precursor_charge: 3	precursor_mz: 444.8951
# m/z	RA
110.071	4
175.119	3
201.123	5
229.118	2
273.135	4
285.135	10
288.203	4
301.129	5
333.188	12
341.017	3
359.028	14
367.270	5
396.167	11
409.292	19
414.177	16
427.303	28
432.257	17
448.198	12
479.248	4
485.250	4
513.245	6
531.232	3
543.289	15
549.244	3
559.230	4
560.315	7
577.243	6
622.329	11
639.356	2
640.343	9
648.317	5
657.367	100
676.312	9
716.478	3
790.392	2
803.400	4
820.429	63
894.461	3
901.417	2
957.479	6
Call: VEFHYPQVASR [near certain]
Modified residues: none; Calculated monoisotopic mass: 1331.6622 Da; Error: +0.9 ppm; Share of listed intensity explained: 76%; Backbone bonds with an ion: 8 of 10; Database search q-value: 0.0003; Protein's organism: Mus musculus; Neutral mass: 1331.663 Da; Order taken from the database: V1-E2, A9-S10
Annotated peaks: {"Imm-H": 110.071, "y1": 175.119, "a2": 201.123, "b2": 229.118, "int HY-CO": 273.135, "int FH": 285.135, "int HY": 301.129, "y3": 333.188, "int EFH-H2O": 396.167, "int EFH": 414.177, "y4": 432.257, "int FHY": 448.198, "y8 2+": 479.248, "a4": 485.250, "b4": 513.245, "y5-NH3": 543.289, "y5": 560.315, "int EFHY": 577.243, "y6-H2O": 639.356, "y6-NH3": 640.343, "a5": 648.317, "y6": 657.367, "b5": 676.312, "y7-NH3": 803.400, "y7": 820.429, "b7": 901.417}

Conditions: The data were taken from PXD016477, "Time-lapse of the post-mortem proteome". The biological material was derived from Mus musculus. Digestion protease: trypsin. What were the spectra measured on? Q Exactive.